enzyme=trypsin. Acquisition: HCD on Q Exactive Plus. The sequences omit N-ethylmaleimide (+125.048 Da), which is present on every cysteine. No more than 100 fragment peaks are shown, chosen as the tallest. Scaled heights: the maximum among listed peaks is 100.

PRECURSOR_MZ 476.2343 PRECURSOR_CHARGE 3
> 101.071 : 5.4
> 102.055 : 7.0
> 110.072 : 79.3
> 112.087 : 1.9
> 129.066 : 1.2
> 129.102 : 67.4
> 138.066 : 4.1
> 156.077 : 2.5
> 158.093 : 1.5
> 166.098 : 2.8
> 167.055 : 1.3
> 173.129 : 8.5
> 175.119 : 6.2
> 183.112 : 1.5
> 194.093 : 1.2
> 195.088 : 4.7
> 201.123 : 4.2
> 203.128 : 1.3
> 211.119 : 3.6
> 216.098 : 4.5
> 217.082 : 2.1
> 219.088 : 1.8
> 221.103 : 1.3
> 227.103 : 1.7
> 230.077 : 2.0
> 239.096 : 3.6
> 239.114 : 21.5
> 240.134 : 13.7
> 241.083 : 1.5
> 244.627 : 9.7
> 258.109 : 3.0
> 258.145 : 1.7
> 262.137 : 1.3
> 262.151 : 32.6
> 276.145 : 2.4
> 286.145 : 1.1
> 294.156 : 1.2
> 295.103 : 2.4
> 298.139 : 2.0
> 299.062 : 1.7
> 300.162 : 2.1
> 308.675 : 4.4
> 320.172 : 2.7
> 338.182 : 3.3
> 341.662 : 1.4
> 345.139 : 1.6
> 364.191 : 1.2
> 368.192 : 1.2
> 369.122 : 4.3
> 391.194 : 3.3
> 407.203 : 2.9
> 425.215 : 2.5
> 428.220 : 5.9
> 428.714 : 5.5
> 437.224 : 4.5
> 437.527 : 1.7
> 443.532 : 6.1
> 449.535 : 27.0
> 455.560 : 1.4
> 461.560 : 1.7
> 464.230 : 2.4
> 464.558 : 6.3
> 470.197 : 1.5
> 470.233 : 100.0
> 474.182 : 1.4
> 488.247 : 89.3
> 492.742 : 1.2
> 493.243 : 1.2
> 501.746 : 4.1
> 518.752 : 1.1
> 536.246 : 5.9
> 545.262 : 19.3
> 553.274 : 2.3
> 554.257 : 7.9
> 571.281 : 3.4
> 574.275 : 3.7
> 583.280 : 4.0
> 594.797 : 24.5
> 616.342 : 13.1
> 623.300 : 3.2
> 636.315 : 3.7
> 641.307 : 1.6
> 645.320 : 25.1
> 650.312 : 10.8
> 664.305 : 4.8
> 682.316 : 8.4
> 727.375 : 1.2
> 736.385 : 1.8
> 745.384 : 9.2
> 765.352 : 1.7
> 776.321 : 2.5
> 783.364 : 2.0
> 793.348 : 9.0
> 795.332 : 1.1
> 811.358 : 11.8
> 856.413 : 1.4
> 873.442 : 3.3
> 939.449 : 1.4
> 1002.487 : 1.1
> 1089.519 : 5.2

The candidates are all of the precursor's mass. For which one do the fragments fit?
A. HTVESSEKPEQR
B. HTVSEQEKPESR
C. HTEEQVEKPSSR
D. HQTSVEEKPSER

B; HTVSEQEKPESR. Tally of matched b and y ions: 10 for A, 27 for B, 6 for C and 15 for D.

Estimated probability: 0.99
Ion assignments:
101.071,immonium Q
102.055,immonium E
110.072,immonium H
112.087,immonium R-NH3
158.093,y1-NH3
173.129,TV-CO internal
175.119,y1
183.112,TV-H2O internal
201.123,TV internal
211.119,a2
217.082,SE internal
221.103,b2-H2O
227.103,PE internal
239.114,b2
240.134,EK-H2O internal
244.627,y4++
258.109,EQ internal
258.145,EK internal
262.151,y2
300.162,y5-NH3++
308.675,y5++
320.172,b3-H2O
338.182,b3
341.662,b6++
345.139,SEQ internal
364.191,y6-H2O++
391.194,y3
407.203,b4-H2O
425.215,b4
428.220,y7-H2O++
428.714,y7-NH3++
437.224,y7++
470.233,b8++
474.182,SEQE internal
488.247,y4
492.742,y8-H2O++
493.243,y8-H2O++ M+1
501.746,y8++
518.752,b9++
536.246,b5-H2O
545.262,y9++
554.257,b5
574.275,b10-H2O++
583.280,b10++
594.797,y10++
616.342,y5
636.315,y11-H2O++
645.320,y11++
664.305,b6-H2O
682.316,b6
727.375,y6-H2O
745.384,y6
783.364,a7
793.348,b7-H2O
811.358,b7
856.413,y7-NH3
873.442,y7
939.449,b8
1002.487,y8
1089.519,y9